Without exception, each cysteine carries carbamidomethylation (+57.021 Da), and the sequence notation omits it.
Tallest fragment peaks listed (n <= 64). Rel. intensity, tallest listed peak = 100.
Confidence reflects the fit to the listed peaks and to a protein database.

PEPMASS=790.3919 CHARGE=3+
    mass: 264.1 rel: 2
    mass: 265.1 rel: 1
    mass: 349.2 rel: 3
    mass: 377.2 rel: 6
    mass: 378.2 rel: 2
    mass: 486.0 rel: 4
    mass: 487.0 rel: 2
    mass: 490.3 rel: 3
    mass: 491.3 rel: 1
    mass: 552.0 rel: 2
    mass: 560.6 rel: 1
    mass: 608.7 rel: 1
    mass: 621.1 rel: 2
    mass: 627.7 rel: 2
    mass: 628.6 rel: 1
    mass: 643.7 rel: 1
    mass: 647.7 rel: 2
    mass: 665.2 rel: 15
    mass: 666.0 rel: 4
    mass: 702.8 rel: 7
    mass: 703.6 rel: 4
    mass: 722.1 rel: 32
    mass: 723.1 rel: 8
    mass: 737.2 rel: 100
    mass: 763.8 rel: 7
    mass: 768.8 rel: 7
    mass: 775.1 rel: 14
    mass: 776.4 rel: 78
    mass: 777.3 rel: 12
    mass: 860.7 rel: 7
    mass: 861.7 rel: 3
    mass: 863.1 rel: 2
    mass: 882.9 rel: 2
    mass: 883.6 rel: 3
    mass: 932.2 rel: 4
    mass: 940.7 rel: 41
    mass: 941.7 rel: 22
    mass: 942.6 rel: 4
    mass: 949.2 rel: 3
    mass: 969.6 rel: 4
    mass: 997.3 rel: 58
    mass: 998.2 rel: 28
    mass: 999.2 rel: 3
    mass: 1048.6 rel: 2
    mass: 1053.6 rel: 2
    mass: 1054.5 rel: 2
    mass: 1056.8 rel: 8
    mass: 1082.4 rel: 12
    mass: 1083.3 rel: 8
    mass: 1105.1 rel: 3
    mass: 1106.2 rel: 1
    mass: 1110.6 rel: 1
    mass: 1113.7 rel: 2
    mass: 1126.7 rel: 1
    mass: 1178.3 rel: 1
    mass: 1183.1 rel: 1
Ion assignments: 860.7 y14^2 | 940.7 y15^2 | 997.3 y16^2 | 1082.4 y18^2 | 264.1 b2 | 377.2 b3 | 490.3 b4 | 349.2 a3 | 665.2 y11^2 or y16^3 | 722.1 y18^3 or y12^2 | 378.2 b3 iso1 | 491.3 b4 iso1
Proposed sequence: [+43.0058]-YGIICM[+15.9949]EDLIHEIYTVGKR
How sure: fairly confident
Modifications: carbamylation on the N-terminus and oxidation on M6 | Mass error: -0.7 ppm | Matched intensity: 33% | Bonds covered: 5 of 18 | Source protein: Large ribosomal subunit protein uL30 (RPL7, P18124) | Organism: Homo sapiens | Neutral mass: 2368.154 Da | Stretches of unproven order: M6-R19

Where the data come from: Species in the dataset: Homo sapiens and Mus musculus. Sample conditions: method: CID, ion trap MS/MS peak list (MaxQuant). Proteins were subjected to digestion with trypsin. Fragments were measured at unit resolution, so match them within 0.5 m/z.